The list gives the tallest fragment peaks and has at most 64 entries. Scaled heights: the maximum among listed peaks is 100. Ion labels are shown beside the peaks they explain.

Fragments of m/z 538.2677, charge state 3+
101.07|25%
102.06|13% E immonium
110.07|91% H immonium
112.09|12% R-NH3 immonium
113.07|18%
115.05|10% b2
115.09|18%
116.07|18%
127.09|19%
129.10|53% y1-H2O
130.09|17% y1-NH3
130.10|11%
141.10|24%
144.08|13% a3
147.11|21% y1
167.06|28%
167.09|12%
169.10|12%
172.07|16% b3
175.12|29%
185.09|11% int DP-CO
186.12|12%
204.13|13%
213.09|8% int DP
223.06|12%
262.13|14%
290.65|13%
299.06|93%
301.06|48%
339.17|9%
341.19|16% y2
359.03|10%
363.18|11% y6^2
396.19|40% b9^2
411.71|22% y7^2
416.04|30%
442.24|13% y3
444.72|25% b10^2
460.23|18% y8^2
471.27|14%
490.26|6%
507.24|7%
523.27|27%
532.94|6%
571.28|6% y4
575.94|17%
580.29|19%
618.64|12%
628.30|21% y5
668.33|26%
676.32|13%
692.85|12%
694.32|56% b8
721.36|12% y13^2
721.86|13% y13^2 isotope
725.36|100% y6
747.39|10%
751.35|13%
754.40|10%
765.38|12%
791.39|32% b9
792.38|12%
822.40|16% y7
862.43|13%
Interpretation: GGGPGPRDPPPGETH[Carbamidomethyl]K
Confidence: 75%
Close rivals: something else 25%

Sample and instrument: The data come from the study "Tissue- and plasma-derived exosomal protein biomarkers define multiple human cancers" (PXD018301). Species in the dataset: Homo sapiens and Mus musculus. The study profiles the proteome of exosomes and exomeres from cancer cell lines, tissue explants, plasma and other bodily fluids to find pan-exosome markers and cancer-specific exosomal protein biomarkers. Recorded for this sample: strain: 4T1 (breast cancer cell line); material: exosomes from cell culture supernatant; extract: sequential ultracentrifugation, tryptic digest. Peptides were produced with trypsin as the protease. Dissociation method: HCD.